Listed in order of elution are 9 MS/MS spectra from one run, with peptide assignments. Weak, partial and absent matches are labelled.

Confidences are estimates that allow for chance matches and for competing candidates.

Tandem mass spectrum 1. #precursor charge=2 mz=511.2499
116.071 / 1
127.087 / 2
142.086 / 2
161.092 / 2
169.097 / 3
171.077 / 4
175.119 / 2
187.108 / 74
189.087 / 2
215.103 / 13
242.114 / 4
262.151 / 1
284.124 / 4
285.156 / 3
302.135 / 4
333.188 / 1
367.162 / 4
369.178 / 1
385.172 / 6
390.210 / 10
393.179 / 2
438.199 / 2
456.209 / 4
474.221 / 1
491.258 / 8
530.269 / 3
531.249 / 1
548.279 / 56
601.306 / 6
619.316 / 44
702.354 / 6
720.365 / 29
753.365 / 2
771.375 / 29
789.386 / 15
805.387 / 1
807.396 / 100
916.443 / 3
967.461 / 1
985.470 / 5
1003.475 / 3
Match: DVSTAGTGASR, 99%
Modified residues: none
Molecular formula: C39H68N14O18
Neutral mass: 1020.485 Da
Peak labels:
161.092	int. ST-CO
171.077	int. ST-H2O
175.119	y1+
187.108	a2+
189.087	int. ST
215.103	b2+
262.151	y2+
284.124	b3-H2O+
302.135	b3+
333.188	y3+
385.172	b4-H2O+
390.210	y4+
456.209	b5-H2O+
474.221	b5+
491.258	y5+
530.269	y6-H2O+
548.279	y6+
601.306	y7-H2O+
619.316	y7+
702.354	y8-H2O+
720.365	y8+
789.386	y9-H2O+
807.396	y9+

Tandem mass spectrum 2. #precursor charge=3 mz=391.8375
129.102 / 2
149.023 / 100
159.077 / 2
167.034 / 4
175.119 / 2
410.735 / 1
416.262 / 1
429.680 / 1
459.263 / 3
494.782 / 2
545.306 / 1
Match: DTVDNEHMGR, 60%
Neutral mass: 1172.491 Da
Peak labels:
175.119	y1+
429.680	y7++

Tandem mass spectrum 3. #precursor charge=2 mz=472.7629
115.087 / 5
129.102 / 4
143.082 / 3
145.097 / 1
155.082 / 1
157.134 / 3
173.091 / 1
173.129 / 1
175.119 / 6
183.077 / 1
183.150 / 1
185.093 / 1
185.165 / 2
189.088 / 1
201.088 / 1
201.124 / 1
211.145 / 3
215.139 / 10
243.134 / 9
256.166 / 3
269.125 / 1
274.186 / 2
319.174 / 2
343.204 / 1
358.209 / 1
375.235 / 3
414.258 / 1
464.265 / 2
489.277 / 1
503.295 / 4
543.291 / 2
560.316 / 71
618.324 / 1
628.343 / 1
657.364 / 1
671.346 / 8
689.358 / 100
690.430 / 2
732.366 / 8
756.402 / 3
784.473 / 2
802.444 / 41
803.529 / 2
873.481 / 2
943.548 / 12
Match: AAIEGQTVR, 99%
Modified residues: none
Molecular formula: C39H69N13O14
Neutral mass: 943.511 Da
Peak labels:
115.087	a2+
143.082	b2+
173.129	int. TV-CO
175.119	y1+
201.124	int. TV
215.139	int. IE-CO
243.134	int. IE
256.166	b3+
274.186	y2+
358.209	y3-NH3+
375.235	y3+
503.295	y4+
543.291	y5-NH3+
560.316	y5+
689.358	y6+
802.444	y7+
873.481	y8+

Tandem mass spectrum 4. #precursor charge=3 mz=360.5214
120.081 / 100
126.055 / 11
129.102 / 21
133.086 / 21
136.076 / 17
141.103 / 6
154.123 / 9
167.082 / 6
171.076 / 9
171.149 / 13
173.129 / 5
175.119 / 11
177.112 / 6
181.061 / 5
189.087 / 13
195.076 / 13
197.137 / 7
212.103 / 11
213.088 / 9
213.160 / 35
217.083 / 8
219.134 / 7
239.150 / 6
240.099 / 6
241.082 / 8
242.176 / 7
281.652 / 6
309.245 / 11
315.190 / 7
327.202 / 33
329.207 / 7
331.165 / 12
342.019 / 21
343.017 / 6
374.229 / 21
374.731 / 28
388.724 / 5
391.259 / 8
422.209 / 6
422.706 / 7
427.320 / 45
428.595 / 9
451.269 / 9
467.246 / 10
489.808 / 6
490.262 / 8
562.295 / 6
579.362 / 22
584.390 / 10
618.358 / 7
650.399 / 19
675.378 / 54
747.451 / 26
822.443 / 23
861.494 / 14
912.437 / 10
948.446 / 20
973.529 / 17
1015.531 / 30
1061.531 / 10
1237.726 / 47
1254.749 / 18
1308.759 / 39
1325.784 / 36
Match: QEFGKRDSL, 99%
Modified residues: none
Molecular formula: C46H74N14O16
Neutral mass: 1078.542 Da
Peak labels:
120.081	Imm-F
219.134	y2+
240.099	b2-H2O+
241.082	b2-NH3+
422.209	b7-H2O++
422.706	b7-NH3++
467.246	y8-H2O++
490.262	y4+
618.358	y5+
675.378	y6+
822.443	y7+
948.446	b8+

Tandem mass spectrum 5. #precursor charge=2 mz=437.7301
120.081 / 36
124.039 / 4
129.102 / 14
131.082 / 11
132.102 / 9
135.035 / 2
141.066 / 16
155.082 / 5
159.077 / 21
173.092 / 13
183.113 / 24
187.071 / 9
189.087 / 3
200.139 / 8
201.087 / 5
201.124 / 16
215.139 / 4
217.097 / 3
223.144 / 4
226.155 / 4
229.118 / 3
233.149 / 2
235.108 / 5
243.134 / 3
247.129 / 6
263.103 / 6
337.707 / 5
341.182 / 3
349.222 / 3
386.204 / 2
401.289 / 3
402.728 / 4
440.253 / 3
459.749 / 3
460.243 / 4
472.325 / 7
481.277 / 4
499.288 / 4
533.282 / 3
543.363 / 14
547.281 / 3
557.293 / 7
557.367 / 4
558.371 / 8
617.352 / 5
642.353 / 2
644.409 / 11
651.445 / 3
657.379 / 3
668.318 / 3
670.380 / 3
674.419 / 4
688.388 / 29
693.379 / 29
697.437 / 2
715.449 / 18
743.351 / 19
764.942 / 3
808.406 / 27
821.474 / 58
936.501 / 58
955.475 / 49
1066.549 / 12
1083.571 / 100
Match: GEAKIEDL, 99%
Modified residues: none
Molecular formula: C37H63N9O15
Neutral mass: 873.446 Da
Peak labels:
132.102	y1+
159.077	a2+
187.071	b2+
229.118	y2-H2O+
247.129	y2+
386.204	b4+
481.277	b5-H2O+
499.288	b5+
617.352	y5+
670.380	y6-H2O+
688.388	y6+
743.351	b7+

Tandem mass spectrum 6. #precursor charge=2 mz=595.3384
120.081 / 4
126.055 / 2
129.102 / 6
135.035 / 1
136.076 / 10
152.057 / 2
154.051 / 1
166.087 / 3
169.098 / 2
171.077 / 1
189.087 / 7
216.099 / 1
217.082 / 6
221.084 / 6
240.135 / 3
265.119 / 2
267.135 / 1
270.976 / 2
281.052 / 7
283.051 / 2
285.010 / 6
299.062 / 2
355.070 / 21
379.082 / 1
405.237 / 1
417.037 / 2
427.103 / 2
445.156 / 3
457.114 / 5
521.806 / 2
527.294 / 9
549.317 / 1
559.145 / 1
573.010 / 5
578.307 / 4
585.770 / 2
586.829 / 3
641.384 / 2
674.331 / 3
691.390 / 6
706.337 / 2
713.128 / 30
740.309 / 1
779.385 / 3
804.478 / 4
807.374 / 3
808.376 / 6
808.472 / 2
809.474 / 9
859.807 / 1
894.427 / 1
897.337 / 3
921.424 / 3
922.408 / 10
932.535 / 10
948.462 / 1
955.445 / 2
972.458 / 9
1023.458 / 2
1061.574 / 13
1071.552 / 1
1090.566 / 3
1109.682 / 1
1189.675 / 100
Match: KEQILQQRF, 90%
Modified residues: none
Molecular formula: C53H88N16O15
Neutral mass: 1188.662 Da
Peak labels:
120.081	Imm-F
166.087	y1+
240.135	b2-H2O+
578.307	y4+
586.829	p-NH3++
691.390	y5+
804.478	y6+
932.535	y7+
1061.574	y8+
1189.675	p+

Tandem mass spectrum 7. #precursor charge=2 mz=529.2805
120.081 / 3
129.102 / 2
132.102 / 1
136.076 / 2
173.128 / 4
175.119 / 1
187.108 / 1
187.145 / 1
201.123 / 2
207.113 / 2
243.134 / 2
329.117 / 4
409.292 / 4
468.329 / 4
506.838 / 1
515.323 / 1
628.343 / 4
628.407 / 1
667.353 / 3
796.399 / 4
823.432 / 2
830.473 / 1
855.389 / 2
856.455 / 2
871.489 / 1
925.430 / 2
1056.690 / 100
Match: GENELASPKL, 90%
Modified residues: none
Molecular formula: C45H76N12O17
Neutral mass: 1056.546 Da
Peak labels:
132.102	y1+
515.323	y5+
628.407	y6+
871.489	y8+

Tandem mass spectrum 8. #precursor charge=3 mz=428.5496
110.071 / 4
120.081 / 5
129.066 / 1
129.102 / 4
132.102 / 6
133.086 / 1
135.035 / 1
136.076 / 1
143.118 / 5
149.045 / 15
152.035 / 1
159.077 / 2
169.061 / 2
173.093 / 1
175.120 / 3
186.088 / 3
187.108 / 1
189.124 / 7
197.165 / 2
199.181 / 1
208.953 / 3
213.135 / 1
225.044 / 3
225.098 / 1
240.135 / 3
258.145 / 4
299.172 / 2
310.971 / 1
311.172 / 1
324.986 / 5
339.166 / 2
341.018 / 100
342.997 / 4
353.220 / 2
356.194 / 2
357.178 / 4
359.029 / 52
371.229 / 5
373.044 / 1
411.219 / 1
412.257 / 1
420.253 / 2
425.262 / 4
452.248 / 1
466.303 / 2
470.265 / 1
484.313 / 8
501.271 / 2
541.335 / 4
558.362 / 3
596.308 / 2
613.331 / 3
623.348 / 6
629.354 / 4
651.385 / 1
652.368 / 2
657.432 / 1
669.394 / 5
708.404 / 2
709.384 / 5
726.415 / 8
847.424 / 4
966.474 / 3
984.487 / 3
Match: DAIHSMGFIHR, 90%
Modified residues: none
Molecular formula: C56H86N18O15S
Neutral mass: 1282.627 Da
Peak labels:
110.071	Imm-H
120.081	Imm-F
159.077	a2+
169.061	b2-H2O+
175.120	y1+
213.135	y3++
425.262	y3+
629.354	y5+
847.424	y7+
966.474	y8-H2O+
984.487	y8+

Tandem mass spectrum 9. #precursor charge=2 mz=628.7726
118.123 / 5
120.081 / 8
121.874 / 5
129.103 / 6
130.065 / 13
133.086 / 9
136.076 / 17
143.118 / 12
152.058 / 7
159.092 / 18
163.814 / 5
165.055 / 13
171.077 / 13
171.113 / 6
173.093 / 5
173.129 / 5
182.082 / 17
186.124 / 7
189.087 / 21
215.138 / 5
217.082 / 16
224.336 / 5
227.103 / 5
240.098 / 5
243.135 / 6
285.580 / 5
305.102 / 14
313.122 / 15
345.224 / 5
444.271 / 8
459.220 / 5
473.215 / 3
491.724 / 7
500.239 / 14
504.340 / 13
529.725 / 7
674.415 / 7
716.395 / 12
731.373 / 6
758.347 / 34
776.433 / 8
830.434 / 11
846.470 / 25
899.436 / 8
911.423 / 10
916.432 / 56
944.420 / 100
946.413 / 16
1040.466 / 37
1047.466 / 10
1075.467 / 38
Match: SEEQRQWMY, 99%
Modified residues: none
Molecular formula: C54H77N15O18S
Neutral mass: 1255.531 Da
Peak labels:
136.076	Imm-Y
159.092	Imm-W
182.082	y1+
189.087	a2+
217.082	b2+
313.122	y2+
529.725	b8-NH3++
758.347	b6+
911.423	y6+
916.432	a7+
944.420	b7+
1040.466	y7+
1047.466	a8+
1075.467	b8+

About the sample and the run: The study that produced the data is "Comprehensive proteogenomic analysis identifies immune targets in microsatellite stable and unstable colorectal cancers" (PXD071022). Taxon: Homo sapiens. Recorded for this sample: material: primary tumor tissue (colon); clinical group: colorectal adenocarcinoma; extract: HLA class I peptides (W6/32 immunoprecipitation). Peptides analyzed as is, no protease digest. Data were collected on Orbitrap Ascend.